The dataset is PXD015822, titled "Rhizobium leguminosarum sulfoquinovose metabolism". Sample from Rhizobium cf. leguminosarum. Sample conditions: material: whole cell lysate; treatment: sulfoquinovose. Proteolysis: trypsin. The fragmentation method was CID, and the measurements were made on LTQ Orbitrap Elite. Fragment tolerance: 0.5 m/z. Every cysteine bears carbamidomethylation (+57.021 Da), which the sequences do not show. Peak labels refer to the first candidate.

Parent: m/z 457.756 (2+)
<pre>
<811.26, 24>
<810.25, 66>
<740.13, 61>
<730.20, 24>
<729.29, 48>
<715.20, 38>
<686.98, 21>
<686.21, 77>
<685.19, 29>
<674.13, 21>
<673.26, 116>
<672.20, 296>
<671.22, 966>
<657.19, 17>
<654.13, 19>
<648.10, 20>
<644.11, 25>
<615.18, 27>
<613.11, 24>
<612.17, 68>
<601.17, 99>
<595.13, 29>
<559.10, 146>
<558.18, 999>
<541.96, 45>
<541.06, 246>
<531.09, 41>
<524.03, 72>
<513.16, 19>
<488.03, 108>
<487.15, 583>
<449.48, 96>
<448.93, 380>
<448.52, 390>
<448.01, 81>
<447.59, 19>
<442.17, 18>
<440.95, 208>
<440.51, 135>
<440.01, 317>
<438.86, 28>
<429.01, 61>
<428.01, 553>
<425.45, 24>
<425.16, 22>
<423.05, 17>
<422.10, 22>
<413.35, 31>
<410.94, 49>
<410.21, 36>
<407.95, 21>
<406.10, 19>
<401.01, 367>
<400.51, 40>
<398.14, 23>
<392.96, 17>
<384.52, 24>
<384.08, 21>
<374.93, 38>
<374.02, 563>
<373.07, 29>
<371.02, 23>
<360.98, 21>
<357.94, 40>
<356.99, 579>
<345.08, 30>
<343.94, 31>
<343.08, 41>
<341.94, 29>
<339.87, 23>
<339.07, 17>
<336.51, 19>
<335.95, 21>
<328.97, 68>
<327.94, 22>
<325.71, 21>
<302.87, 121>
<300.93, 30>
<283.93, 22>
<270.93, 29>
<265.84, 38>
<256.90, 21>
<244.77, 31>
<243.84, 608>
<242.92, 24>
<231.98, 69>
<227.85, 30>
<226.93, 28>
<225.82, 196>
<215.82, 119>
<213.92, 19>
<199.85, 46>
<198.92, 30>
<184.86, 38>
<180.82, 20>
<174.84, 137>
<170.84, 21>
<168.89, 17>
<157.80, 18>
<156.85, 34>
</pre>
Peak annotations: 174.84 -> y1, 302.87 -> y2, 374.02 -> y3, 487.15 -> y4, 558.18 -> y5, 671.22 -> y6, 401.01 -> y7^2, 243.84 -> b2, 356.99 -> b3, 428.01 -> b4, 541.06 -> b5, 612.17 -> b6, 740.13 -> b7, 225.82 -> b2-18, 339.87 -> b3-17, 595.13 -> b6-17, 215.82 -> a2, 328.97 -> a3, 448.52 -> p-18^2, 357.94 -> b3 M+1, 374.93 -> y3 M+1, 429.01 -> b4 M+1, 488.03 -> y4 M+1, 541.96 -> b5 M+1, 559.10 -> y5 M+1, 613.11 -> b6 M+1, 672.20 -> y6 M+1
Putative peptide: NELAIAQR
Confidence in the match: high
Mods: none; Calculated mass: 913.4981 Da; Explained intensity: 69%; Cleavages seen: 7 of 7; Neutral mass: 913.497 Da